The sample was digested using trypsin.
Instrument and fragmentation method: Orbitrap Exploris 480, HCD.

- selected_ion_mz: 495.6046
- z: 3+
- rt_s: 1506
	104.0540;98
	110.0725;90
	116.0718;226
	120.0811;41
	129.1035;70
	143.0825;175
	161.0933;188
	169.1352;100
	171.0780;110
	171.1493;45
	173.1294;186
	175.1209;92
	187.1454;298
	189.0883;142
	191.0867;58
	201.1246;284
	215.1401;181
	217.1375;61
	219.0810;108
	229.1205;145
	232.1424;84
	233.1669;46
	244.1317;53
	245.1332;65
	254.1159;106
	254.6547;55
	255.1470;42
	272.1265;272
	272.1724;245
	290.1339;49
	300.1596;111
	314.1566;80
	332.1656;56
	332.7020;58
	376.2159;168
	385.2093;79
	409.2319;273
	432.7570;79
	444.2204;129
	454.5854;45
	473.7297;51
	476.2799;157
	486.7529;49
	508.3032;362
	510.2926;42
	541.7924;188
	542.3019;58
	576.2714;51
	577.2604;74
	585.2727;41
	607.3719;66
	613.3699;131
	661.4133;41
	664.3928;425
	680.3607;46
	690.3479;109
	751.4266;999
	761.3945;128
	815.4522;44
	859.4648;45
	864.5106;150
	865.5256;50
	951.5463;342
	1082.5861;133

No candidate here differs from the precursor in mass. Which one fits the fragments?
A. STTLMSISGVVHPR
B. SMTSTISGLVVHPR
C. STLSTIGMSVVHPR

Candidate A. Matched b and y ions per candidate: 18 for A, 9 for B and 7 for C.

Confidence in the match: near certain, 99%
Ions assigned: 104.0540 immonium M, 110.0725 immonium H, 161.0933 a2, 171.0780 b2-H2O, 173.1294 SI-CO internal, 175.1209 y1, 187.1454 TL-CO internal, 189.0883 b2, 191.0867 MS-CO internal, 201.1246 SI internal, 215.1401 TL internal, 217.1375 LM-CO internal, 219.0810 MS internal, 244.1317 SGV internal, 245.1332 LM internal, 254.6547 y4++, 255.1470 y2-NH3, 272.1265 b3-H2O, 272.1724 y2, 290.1339 b3, 314.1566 LMS-H2O internal, 332.1656 LMS internal, 332.7020 y6++, 376.2159 y7++, 385.2093 b4-H2O, 409.2319 y3, 432.7570 y8++, 476.2799 y9++, 508.3032 y4, 541.7924 y10++, 607.3719 y5, 664.3928 y6, 751.4266 y7, 864.5106 y8, 951.5463 y9, 1082.5861 y10